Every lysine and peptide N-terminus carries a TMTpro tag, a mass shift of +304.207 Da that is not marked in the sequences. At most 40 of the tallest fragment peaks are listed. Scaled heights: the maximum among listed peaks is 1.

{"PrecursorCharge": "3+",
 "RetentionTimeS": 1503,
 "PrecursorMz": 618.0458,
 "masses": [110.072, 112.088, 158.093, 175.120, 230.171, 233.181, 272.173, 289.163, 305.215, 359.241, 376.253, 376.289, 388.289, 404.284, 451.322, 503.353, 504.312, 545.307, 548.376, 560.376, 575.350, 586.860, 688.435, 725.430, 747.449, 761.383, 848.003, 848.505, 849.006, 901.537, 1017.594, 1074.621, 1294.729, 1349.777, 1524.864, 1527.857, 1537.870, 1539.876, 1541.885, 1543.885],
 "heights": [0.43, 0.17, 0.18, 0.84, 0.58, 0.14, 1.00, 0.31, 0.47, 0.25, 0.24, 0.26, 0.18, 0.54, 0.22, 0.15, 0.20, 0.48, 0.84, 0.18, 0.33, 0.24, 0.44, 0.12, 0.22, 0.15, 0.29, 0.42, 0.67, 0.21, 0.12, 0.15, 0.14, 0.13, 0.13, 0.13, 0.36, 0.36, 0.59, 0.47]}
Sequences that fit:
1. VVGVKSEGEIAR (confidence 99%)
Molecular formula: C69[13C]14H144N18[15N]4O24
Explained intensity: 30%
Bond coverage: 7 of 11
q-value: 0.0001
From protein: Rab GDP dissociation inhibitor beta (Gdi2, Q61598)
Residues: 265-276
Organism: Mus musculus
Assignments: 112.088 Imm-R-17 | 158.093 y1-17 | 175.120 y1 | 305.215 cleaved tag | 359.241 y3 | 376.289 a1 | 404.284 b1 | 503.353 b2 | 545.307 y5 | 560.376 b3 | 747.449 b9(2+) | 761.383 y7 | 1349.777 y10

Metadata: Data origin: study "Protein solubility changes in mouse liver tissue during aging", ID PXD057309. The biological source of the sample is Mus musculus. Sample conditions: run type: fraction series; material: liver; fraction: 48. The digestion used trypsin. Instrument: Orbitrap Exploris 480 (fragmentation by HCD).